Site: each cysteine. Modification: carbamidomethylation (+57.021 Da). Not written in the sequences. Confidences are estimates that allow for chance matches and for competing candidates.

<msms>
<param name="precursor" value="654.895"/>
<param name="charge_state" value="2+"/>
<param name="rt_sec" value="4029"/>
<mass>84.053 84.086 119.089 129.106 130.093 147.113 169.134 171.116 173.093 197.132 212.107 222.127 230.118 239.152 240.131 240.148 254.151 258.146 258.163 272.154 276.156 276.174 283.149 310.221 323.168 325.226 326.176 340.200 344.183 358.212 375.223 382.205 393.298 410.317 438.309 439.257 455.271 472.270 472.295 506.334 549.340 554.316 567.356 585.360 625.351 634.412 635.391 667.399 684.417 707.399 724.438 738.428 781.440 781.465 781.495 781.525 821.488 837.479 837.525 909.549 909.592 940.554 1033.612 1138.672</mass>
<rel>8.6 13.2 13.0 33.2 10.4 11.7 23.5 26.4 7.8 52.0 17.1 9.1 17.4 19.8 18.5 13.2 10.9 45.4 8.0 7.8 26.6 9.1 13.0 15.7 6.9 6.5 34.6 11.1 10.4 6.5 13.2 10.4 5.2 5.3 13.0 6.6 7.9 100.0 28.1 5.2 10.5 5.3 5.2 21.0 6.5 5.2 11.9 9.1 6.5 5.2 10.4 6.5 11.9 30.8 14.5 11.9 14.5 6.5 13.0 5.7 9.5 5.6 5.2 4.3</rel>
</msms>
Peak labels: {"y1 +K": 147.113, "y2 +E": 276.156, "y3 +V": 375.223, "y4 +P": 472.270, "y5 +I": 585.360, "y6 +V": 684.417, "y7 +P": 781.495, "y8 +K": 909.592, "y10 +TQ": 1138.672, "b2 +VA": 171.116, "b7": 724.438, "b8 +I": 837.525, "y2-H2O": 258.146, "y5-H2O": 567.356, "y6-NH3": 667.399, "b3-H2O": 254.151, "b4-H2O": 382.205, "b7-NH3": 707.399, "internal KPV": 325.226, "internal TQK-H2O": 340.200, "internal TQK": 358.212, "internal KPVI": 438.309, "internal IPVE": 439.257, "internal PVIPV": 506.334}
Interpretation: VATQKPVIPVEK (high)
Modified residues: none | Cleavages seen: 9 of 11 | Specificity: one end was not made by the enzyme | Residues whose order the peaks leave open: V1-A2, T3-Q4

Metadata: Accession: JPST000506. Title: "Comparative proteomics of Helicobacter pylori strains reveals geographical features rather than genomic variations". Recorded for this sample: organism: Helicobacter pylori. Proteins were digested with trypsin.